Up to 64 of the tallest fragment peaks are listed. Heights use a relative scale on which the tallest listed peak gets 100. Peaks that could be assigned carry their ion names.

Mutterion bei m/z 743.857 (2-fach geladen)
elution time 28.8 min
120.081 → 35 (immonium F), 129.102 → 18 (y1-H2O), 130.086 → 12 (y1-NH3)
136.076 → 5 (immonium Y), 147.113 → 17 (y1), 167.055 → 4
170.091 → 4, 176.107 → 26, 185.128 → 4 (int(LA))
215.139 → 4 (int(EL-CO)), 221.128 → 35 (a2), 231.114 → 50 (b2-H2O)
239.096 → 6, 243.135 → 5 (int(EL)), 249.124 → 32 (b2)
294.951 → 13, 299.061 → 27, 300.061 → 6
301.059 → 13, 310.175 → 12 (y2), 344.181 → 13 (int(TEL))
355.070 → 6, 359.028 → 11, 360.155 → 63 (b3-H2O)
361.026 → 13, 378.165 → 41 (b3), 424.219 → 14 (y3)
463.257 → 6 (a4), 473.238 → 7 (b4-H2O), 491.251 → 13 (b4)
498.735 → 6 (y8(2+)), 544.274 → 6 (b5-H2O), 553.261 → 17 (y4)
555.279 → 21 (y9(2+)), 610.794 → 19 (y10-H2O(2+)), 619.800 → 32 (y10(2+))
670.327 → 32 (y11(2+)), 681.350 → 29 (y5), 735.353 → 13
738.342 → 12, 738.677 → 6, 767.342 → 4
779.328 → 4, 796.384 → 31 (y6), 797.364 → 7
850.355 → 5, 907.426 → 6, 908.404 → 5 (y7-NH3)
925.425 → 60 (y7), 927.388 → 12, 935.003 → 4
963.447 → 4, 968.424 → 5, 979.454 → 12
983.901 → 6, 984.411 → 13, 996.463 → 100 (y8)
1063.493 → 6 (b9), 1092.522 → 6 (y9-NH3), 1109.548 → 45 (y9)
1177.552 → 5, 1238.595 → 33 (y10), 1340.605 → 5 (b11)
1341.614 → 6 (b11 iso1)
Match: FTELAEDKENYK
Confidence in the match: 99%
Other contenders: none
Mods: none; Monoisotopic mass: 1485.6987 Da; Intensity explained: 78%; Bonds covered: 11 of 11; Organism: Homo sapiens; Measured neutral mass: 1485.699 Da

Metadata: Sample organism: Homo sapiens. Fragmentation used: HCD.